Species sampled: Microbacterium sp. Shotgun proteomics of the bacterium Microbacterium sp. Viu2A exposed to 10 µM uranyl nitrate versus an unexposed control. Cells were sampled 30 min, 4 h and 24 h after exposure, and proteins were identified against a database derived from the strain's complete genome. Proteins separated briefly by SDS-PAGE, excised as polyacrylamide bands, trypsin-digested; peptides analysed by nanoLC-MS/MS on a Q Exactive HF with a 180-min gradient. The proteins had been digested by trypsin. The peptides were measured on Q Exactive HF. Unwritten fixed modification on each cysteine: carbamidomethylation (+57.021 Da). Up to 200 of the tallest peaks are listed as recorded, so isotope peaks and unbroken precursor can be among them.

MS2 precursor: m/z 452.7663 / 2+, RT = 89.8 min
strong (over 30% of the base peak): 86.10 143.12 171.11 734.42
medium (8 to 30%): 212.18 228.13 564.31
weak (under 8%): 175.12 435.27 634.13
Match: GLGLEFLR - 99%
Modified residues: none
Molecular formula: C42H69N11O11
Calculated monoisotopic mass: 903.5178 Da
Cleavages seen: 5 of 7
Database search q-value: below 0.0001
Observed mass: 903.518 Da
Order taken from the database: G1-L2, F6-L7
Annotation:
- 86.10: imm L/I
- 143.12: a2+
- 171.11: b2+
- 175.12: y1+
- 228.13: b3+
- 435.27: y3+
- 564.31: y4+
- 734.42: y6+